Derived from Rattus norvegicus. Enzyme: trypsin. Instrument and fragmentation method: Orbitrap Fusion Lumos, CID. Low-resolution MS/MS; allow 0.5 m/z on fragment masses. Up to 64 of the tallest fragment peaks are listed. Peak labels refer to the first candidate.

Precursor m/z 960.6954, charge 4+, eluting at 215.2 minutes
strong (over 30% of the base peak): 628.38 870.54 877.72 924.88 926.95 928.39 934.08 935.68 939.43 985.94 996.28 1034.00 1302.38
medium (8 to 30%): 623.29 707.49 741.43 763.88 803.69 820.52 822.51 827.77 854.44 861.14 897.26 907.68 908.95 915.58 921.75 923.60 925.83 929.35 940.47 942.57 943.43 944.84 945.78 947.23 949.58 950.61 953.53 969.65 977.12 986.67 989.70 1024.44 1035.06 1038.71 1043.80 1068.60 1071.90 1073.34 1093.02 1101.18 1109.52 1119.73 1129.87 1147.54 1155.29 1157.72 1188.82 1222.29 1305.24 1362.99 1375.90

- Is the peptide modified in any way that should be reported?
  The answer is yes: a TMT 6/10/11-plex tag on the N-terminus and carbamidomethylation on C9.

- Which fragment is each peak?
  y5 628.38 | y6 +L 741.43 | y7 +L 854.44 | y8 +D 969.65 | y9 +V 1068.60 | y16^2 921.75 | y17^2 +E 985.94 | y18^2 +D 1043.80 | y19^2 +D 1101.18 | y20^2 +L 1157.72 | y21^2 +E 1222.29 | y22^2 +C[Carbamidomethyl] 1302.38 | y23^2 +F 1375.90 | b3 +[TMT6plex]-YDD 623.29 | b6 +SQD 953.53 | b10^2 763.88 | b13^2 +LDD 935.68 | b20^2 1305.24 | b20^3 870.54 | b21^3 +Y 924.88 | b23^3 +VD 996.28 | b24^3 +L 1034.00 | b11^2 or b5-H2O 820.52

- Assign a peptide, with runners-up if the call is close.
  * [TMT6plex]-YDDSQDHFC[Carbamidomethyl]ELDDERSPAAQYVDLLLNPER - 99%

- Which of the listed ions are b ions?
  b3, b6, b10, b13, b20, b21, b23 and b24.

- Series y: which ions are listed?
  y5, y6, y7, y8, y9, y16, y17, y18, y19, y20, y21, y22 and y23.

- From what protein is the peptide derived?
  Endoplasmic reticulum oxidoreductase 1 beta (Ero1b, A0A8I6A3H1), residues 157 to 186.

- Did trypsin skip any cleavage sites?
  The count is 1, after R15.